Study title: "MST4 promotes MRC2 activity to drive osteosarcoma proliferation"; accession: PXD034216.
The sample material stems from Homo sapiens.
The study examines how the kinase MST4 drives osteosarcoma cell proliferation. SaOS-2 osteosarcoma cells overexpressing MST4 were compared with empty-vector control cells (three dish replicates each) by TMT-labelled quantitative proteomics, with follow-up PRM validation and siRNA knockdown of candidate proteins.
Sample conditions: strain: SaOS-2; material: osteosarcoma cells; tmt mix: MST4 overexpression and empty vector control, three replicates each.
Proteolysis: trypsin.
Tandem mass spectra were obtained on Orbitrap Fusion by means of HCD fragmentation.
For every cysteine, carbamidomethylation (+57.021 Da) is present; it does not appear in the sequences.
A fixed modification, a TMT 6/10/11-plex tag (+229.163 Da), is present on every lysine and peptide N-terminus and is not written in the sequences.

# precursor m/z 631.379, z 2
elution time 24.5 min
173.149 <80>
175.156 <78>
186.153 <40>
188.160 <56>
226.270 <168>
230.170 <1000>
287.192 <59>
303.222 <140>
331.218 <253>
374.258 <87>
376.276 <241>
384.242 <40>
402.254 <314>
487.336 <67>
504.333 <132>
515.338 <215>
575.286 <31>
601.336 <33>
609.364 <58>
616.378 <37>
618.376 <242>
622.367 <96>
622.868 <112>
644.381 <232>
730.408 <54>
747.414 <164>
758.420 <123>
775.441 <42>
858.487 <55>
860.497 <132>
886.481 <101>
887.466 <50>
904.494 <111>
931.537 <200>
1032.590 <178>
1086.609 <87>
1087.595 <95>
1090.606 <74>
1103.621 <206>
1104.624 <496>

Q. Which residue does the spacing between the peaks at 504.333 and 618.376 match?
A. Delta = 114.043; match: asparagine (N) (residue mass 114.043).

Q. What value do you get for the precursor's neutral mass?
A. The value is 1260.743 Da, the product of (m/z − 1.00728) and 2.

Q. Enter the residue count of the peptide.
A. Peptide length = 7 residues.

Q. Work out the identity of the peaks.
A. intact tag = 230.17, a1 = 303.22, b1 = 331.22, a2 = 374.26, y1 = 376.28, b2-H2O = 384.24, b2 = 402.25, y2 = 504.33, b3 = 515.34, y3 = 618.38, p-H2O^2+ = 622.37, p-NH3^2+ = 622.87, b4 = 644.38, y4 = 747.41, b5 = 758.42, a6 = 858.49, y5 = 860.50, b6 = 886.48, y6 = 931.54

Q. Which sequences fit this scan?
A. TALENQK
Probability: 99%

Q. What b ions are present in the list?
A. b1, b2, b3, b4, b5 and b6.